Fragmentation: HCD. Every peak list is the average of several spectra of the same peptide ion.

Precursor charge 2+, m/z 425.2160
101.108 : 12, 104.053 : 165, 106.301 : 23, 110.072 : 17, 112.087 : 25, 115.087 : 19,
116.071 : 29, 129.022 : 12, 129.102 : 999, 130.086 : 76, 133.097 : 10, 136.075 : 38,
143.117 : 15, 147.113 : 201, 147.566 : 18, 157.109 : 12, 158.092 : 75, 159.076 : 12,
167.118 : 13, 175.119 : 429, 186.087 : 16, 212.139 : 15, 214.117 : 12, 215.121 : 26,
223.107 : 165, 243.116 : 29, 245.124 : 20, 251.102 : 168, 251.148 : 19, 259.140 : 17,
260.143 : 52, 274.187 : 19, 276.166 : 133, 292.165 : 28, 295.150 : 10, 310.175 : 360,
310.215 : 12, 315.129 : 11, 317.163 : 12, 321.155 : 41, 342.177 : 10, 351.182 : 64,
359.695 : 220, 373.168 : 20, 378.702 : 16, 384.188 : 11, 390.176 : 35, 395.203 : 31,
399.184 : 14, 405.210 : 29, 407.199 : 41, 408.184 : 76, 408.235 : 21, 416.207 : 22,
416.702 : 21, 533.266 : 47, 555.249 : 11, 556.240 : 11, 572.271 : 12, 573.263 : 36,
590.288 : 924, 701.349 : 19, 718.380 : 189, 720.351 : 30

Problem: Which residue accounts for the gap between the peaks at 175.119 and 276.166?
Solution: The gap equals 101.047 and corresponds to threonine (T), which has a residue mass of 101.048.

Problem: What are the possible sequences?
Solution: MKGQETR
Confidence: 99%
Also possible: none in contention

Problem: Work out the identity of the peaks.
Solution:
- 101.11: K immonium
- 104.05: M immonium
- 112.09: R-NH3 immonium
- 157.11: y1-H2O
- 158.09: y1-NH3
- 175.12: y1
- 186.09: internal GQ
- 243.12: b2-NH3
- 259.14: y2-NH3
- 260.14: b2
- 276.17: y2
- 315.13: internal GQE
- 317.16: b3
- 351.18: y6-NH3^2
- 359.70: y6^2
- 405.21: y3
- 416.21: parent-H2O^2
- 416.70: parent-NH3^2
- 533.27: y4
- 572.27: y5-H2O
- 573.26: y5-NH3
- 590.29: y5
- 701.35: y6-NH3
- 718.38: y6

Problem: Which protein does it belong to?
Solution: Chaperone protein HtpG (htpG, P0A6Z3), residues 1 to 7.

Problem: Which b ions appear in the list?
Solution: b2 and b3.